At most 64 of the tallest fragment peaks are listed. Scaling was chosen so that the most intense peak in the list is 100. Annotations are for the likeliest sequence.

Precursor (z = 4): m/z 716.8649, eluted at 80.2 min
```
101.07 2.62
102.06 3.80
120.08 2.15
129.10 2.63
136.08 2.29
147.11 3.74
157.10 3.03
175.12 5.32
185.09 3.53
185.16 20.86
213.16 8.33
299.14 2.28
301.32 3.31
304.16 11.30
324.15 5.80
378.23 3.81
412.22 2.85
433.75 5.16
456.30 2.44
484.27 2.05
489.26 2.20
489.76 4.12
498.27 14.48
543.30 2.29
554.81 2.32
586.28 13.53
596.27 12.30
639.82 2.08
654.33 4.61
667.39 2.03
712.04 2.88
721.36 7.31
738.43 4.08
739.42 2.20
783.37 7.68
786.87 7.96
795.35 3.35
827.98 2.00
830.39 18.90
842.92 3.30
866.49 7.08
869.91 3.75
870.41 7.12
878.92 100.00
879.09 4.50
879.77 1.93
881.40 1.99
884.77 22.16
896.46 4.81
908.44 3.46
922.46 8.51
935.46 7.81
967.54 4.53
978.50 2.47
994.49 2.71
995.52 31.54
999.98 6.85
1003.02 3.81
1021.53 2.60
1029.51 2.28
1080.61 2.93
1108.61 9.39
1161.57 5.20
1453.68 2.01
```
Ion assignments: y1 = 175.12, y2 = 304.16, y4 = 596.27, y7 = 881.40, y8 = 994.49, y10++ = 639.82, y11++ = 721.36, y12++ = 786.87, y13++ = 830.39, y14++ = 878.92, y14+++ = 586.28, y15++ = 935.46, y16++ = 999.98, y22+++ = 884.77, y23+++ = 922.46, b2 = 213.16, b4 = 456.30, b6 = 667.39, b7 = 738.43, b8 = 866.49, b8++ = 433.75, b9 = 995.52, b9++ = 498.27, b10 = 1108.61, b10++ = 554.81, y14-H2O++ = 869.91, y14-NH3++ = 870.41, b9-NH3 = 978.50, b9-H2O++ = 489.26, b9-NH3++ = 489.76, a2 = 185.16, a9 = 967.54, a10 = 1080.61, int. PS-CO = 157.10, int. PS = 185.09, Q immonium = 101.07, E immonium = 102.06, Y immonium = 136.08
Candidates:
1. VLSRPNAQELPSMYQRLGLDYEER (secure)
Modified residues: none | Chemical formula: C124H198N36O40S | Monoisotopic mass: 2863.4287 Da | Bond coverage: 17 of 23 | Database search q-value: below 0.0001 | Residues whose order the peaks leave open: S3-R4, P5-N6, Q15-R16, G18-D20, Y21-E22

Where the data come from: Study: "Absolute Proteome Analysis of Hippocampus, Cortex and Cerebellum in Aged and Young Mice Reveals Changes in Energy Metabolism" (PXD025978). Sample origin: Mus musculus. Experimental condition: strain: C57BL/10J; extract: SDS lysate, MED FASP LysC and trypsin digest. The sample was digested using trypsin. Recorded with HCD fragmentation (instrument: Q Exactive HF).